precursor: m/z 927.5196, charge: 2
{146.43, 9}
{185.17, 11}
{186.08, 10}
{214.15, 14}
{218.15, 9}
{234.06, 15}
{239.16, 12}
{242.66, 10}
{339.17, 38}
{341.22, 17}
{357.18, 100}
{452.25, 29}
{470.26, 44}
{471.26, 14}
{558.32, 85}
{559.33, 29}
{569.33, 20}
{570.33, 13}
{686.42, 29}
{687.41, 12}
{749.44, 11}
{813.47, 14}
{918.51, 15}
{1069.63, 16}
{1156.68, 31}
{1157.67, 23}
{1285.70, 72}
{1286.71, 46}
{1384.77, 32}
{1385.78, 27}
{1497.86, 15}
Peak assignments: -
Interpretation: unidentified

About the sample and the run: Organism of origin: Homo sapiens. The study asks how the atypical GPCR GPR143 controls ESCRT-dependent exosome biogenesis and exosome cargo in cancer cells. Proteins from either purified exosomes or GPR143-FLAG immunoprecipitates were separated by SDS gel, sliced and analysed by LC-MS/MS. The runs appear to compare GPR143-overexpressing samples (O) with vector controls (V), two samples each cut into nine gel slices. Instrument = Q Exactive. Fragment tolerance: 0.5 m/z.